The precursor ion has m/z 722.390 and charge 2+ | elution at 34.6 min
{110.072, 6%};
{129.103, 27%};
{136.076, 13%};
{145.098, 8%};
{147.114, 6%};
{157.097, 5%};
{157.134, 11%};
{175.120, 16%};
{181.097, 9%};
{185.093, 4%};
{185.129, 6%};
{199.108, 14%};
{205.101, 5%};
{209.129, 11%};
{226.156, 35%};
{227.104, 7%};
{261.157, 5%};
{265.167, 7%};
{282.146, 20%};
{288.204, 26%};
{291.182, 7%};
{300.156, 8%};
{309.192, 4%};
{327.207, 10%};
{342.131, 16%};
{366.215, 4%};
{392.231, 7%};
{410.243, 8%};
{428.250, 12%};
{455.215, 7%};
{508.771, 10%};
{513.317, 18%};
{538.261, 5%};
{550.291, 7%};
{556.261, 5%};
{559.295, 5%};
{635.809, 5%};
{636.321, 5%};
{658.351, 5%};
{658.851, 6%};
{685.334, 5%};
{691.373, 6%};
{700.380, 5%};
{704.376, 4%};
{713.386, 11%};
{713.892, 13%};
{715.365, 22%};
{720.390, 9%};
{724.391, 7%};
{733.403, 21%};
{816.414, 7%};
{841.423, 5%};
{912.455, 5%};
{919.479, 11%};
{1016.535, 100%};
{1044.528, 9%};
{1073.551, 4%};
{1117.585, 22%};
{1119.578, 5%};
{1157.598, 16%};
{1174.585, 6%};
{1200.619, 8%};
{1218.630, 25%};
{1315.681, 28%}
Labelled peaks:
175.120	y1
513.317	y5
733.403	y7
919.479	y8
1016.535	y9
508.771	y9^2+
1117.585	y10
559.295	y10^2+
1218.630	y11
1315.681	y12
658.351	y12^2+
226.156	b2
327.207	b3
428.250	b4
1200.619	y11-H2O
209.129	b2-NH3
309.192	b3-H2O
410.243	b4-H2O
713.386	parent-H2O^2+
157.134	int(AL-CO)
181.097	int(PT-H2O)
185.129	int(AL)
199.108	int(PT)
282.146	int(PTT-H2O)
300.156	int(PTT)
136.076	Y immonium
658.851	y12^2+ isotope
713.892	parent-H2O^2+ isotope
ID: KPTTPWGYPALGR
Confidence: 99%
Modified residues: none; Matched intensity: 61%; Bonds covered: 8 of 12; Precursor neutral mass: 1442.765 Da

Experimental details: Protease used: trypsin. Acquired with HCD fragmentation.